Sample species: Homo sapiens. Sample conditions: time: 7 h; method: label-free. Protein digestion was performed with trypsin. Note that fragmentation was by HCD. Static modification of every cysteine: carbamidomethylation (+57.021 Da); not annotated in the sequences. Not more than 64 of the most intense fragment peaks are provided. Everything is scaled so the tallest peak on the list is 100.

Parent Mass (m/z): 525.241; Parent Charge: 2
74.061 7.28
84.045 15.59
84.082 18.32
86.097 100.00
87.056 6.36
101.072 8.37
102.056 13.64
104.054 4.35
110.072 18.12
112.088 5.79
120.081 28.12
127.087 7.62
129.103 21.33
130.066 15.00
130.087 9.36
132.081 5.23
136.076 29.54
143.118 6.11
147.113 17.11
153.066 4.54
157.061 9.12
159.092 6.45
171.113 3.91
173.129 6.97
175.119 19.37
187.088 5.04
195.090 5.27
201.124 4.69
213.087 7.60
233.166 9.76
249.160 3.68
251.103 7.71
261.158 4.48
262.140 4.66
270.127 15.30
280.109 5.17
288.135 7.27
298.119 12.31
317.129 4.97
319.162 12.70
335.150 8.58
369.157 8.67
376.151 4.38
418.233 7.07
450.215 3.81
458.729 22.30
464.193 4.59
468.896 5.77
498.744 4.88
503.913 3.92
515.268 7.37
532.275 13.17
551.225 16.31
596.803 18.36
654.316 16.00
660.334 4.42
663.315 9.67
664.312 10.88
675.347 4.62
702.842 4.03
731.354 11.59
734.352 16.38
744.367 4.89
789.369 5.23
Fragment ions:
147.113 → y1
262.140 → y2
319.162 → y3
418.233 → y4
532.275 → y5
663.315 → y6
734.352 → y7
129.103 → y1-H2O
130.087 → y1-NH3
298.119 → b2-H2O
369.157 → b3-H2O
102.056 → a1
288.135 → a2
84.045 → immonium E-H2O
84.082 → immonium K-NH3
87.056 → immonium N
104.054 → immonium M
159.092 → immonium W
Proposed peptide: EWAMNVGDK (confidence 0.99)
Modifications: none
Elemental formula: C45H68N12O15S
Calculated mass: 1048.4648 Da
Protein's organism: Homo sapiens
Stretches of unproven order: E1-W2